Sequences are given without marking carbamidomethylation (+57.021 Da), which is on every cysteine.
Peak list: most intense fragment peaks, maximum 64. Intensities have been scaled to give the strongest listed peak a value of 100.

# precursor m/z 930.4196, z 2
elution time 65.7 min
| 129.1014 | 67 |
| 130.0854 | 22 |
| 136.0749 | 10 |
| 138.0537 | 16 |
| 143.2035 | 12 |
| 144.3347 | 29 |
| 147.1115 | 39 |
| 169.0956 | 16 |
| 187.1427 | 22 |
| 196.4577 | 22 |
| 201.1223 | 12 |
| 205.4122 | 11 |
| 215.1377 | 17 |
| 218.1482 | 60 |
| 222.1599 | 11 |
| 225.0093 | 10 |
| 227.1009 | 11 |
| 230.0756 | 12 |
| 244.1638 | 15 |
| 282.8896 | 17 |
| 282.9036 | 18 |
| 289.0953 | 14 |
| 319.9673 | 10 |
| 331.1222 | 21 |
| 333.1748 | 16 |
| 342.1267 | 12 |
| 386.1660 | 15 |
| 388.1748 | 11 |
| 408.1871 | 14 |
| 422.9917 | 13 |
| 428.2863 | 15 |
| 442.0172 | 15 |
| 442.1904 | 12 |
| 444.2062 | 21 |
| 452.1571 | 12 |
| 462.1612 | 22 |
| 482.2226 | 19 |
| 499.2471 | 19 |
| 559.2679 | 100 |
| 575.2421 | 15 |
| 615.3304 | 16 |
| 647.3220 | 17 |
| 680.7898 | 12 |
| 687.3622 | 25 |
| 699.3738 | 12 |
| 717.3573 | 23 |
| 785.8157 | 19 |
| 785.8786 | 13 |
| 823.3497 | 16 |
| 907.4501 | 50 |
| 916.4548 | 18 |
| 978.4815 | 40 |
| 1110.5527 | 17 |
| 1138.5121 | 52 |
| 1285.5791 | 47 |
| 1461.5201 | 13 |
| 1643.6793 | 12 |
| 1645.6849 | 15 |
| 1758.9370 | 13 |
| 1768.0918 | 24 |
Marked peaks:
y1-H2O: 129.1014
y1-NH3: 130.0854
imm. Y: 136.0749
y1: 147.1115
a2: 187.1427
y2-NH3: 201.1223
b2: 215.1377
y2: 218.1482
int PE: 227.1009
int DN: 230.0756
int CAG: 289.0953
int TDN: 331.1222
y3: 333.1748
int PED: 342.1267
b4: 444.2062
int CAGY: 452.1571
int TDNM: 462.1612
y5: 559.2679
b5: 575.2421
y6: 687.3622
y14 2+: 823.3497
y8: 907.4501
y9: 978.4815
y10: 1138.5121
y11: 1285.5791
y14: 1645.6849
Leading candidate: ITDNMFCAGYKPEDAK (99%)
Modified residues: only the fixed ones
Chemical formula: C80H122N20O27S2
Calculated monoisotopic mass: 1858.8230 Da
Share of listed intensity explained: 59%
Backbone bonds with an ion: 11 of 15
Source protein: Prothrombin (f2, A0A671UFW5)
Position in protein: 550-565
Protein's organism: Sparus aurata

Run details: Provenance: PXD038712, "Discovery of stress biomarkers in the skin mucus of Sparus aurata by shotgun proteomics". In terms of species, the sample is from Sparus aurata. Cleavage enzyme: trypsin. Recorded on Q Exactive.